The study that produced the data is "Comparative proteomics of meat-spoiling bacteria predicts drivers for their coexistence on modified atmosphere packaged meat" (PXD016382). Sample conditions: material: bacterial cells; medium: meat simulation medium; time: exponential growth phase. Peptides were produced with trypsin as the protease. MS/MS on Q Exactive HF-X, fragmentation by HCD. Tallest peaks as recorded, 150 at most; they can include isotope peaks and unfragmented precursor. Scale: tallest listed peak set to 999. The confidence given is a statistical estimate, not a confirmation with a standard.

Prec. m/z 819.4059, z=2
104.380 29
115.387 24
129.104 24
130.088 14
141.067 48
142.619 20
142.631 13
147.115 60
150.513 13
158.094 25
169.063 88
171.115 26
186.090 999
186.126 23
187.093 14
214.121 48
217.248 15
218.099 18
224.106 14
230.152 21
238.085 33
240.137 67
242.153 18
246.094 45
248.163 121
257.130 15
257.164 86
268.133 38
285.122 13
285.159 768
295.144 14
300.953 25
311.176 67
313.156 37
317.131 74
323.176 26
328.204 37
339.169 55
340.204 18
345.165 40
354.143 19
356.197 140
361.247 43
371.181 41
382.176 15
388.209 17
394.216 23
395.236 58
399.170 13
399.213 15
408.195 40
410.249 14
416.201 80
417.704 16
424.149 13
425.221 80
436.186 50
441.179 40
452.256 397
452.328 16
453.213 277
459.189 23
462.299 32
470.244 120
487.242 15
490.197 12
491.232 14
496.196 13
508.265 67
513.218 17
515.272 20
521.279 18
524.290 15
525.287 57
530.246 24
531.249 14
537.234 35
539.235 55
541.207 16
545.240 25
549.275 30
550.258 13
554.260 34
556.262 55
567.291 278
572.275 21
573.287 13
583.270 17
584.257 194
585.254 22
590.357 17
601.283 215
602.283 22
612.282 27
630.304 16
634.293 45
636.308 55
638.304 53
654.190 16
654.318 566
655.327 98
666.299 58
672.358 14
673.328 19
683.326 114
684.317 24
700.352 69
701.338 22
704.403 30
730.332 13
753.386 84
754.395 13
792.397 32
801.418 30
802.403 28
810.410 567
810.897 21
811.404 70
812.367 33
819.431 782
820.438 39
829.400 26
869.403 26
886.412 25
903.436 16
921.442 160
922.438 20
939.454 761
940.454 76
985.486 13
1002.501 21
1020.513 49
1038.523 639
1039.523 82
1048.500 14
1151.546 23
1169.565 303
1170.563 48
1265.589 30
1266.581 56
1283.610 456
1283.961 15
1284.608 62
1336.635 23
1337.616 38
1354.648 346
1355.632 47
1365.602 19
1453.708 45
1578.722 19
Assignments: 147.115 y1 +K, 248.163 y2 +T, 395.236 y3 +F, 452.256 y4 +G, 186.090 b2 +AN, 285.159 b3 +V, 356.197 b4 +A, 470.244 b5 +N, 601.283 b6 +M, 700.352 b7 +V, 829.400 b8 +E, 886.412 b9 +G, 985.486 b10 +V, 129.104 y1-H2O, 130.088 y1-NH3, 230.152 y2-H2O, 549.275 y5-NH3, 636.308 y6-NH3, 792.397 y8-NH3, 921.442 y9-NH3, 1020.513 y10-NH3, 1151.546 y11-NH3, 1265.589 y12-NH3, 1336.635 y13-NH3, 169.063 b2-NH3, 268.133 b3-NH3, 339.169 b4-NH3, 453.213 b5-NH3, 583.270 b6-H2O, 584.257 b6-NH3, 683.326 b7-NH3, 812.367 b8-NH3, 158.094 a2, 257.164 a3, 328.204 a4, 573.287 a6, 672.358 a7, 810.410 prec-H2O(2+), 810.897 prec-NH3(2+), 171.115 int VA, 186.126 int NV-CO, 214.121 int NV, 218.099 int NM-CO, 246.094 int NM, 317.131 int ANM, 345.165 int NMV, 416.201 int VANM, 187.093 b2 13C, 602.283 b6 13C, 922.438 y9-NH3 13C
Best hit: ANVANMVEGVSNGFTK
How sure: probable, 90%
Could also be: none found
Modifications: none
Molecular formula: C69H112N20O24S
Intensity explained: 44%